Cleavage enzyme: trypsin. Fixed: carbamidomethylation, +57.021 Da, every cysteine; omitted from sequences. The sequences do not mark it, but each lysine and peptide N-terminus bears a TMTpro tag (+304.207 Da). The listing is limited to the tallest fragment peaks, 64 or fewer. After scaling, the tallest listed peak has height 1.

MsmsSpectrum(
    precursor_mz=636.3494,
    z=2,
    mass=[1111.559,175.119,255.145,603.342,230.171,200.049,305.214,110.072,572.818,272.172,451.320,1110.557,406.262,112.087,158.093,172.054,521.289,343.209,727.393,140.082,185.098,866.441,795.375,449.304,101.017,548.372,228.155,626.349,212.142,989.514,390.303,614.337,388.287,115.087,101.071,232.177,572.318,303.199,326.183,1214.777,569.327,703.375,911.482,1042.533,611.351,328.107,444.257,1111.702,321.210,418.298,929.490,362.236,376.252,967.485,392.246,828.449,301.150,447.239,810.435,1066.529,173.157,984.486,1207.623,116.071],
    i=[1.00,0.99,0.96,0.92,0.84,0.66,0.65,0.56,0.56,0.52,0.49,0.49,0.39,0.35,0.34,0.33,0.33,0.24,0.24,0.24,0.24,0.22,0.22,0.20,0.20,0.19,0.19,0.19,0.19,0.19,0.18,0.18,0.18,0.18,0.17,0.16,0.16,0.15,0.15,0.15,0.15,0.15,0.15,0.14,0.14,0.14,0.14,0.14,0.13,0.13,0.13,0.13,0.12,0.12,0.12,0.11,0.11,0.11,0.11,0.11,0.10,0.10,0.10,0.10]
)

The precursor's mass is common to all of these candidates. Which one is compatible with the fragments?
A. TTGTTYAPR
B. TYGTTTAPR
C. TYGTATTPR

Best fit: B

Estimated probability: 0.99
Annotated peaks: 175.119 is y1 +R, 272.172 is y2 +P, 343.209 is y3 +A, 444.257 is y4 +T, 703.375 is y7 +GTT, 866.441 is y8 +Y, 406.262 is b1 +T, 569.327 is b2 +Y, 626.349 is b3 +G, 727.393 is b4 +T, 828.449 is b5 +T, 929.490 is b6 +T, 158.093 is y1-NH3, 255.145 is y2-NH3, 326.183 is y3-NH3, 810.435 is b5-H2O, 911.482 is b6-H2O, 112.087 is Imm-R-NH3, 305.214 is intact tag